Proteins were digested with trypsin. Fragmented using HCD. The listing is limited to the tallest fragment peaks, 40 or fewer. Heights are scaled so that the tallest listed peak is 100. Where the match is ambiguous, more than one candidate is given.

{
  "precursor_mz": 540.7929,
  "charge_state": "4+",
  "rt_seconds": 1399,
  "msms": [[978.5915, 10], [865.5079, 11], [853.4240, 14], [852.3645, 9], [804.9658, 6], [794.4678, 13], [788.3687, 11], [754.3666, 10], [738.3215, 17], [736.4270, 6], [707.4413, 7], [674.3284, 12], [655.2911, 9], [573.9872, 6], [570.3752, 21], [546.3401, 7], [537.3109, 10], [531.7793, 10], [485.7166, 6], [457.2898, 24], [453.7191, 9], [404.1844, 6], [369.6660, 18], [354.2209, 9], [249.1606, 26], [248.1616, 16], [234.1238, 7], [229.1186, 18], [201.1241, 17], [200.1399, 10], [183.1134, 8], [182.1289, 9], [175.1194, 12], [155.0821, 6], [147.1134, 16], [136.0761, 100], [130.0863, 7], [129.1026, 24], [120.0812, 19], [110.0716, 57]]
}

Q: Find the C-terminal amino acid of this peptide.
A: That is lysine (K).

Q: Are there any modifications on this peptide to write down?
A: Yep: oxidation on M3.

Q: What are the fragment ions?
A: 147.11: y1, 457.29: y4, 570.38: y5, 707.44: y6, 354.22: y6++, 794.47: y7, 865.51: y8, 978.59: y9, 546.34: y10++, 736.43: y14++, 804.97: y15++, 485.72: b8++, 129.10: y1-H2O, 130.09: y1-NH3, 249.16: a2, 110.07: imm(H), 136.08: imm(Y)

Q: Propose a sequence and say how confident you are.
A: YLM[+15.9949]QHGSHVILASHLGRPK (99%)

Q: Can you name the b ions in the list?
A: b8.

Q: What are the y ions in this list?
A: y1, y4, y5, y6, y7, y8, y9, y10, y14 and y15.